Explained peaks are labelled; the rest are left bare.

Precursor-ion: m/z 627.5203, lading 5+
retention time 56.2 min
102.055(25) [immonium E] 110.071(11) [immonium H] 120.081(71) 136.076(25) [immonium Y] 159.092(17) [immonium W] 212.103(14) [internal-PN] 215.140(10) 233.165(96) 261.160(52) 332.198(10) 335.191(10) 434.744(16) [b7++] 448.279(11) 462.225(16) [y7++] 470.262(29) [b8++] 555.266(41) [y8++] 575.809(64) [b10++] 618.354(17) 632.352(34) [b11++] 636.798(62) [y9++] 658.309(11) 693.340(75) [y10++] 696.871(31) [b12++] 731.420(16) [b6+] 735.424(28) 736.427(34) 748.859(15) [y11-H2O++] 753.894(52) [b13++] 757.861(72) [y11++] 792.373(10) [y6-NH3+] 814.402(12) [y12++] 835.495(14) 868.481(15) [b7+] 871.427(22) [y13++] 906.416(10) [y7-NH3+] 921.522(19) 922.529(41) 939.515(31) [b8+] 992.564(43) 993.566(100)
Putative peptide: YRGIIQHAPNLENIELYWNSYNNRR
Est. probability: 0.99
Mods: none; Theoretical neutral mass: 3132.5642 Da; Intensity explained: 56%; Backbone bonds with an ion: 12 of 24; Taxon: Mus musculus; Neutral mass: 3132.565 Da; Order taken from the database: Y1-Q6, P9-N10, N19-R25
Probable second peptide in the scan: FLASVSTVLTSK [z=2] - 261.160 -> b2+, 332.198 -> b3+, 335.191 -> y3+, 448.279 -> y4+, 735.424 -> y7+, 921.522 -> y9+, 992.564 -> y10+

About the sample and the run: In terms of species, the sample is from Mus musculus. Tissue powder lysed in guanidine hydrochloride, reduced, alkylated, trypsin digested, SPE desalted; nanoLC on 50 cm C18 column, Orbitrap Exploris 480, BoxCar DDA acquisition for individual samples; high-pH fractionated pooled library acquired by DDA. The digestion used trypsin. How were the spectra acquired? On Orbitrap Exploris 480, using HCD.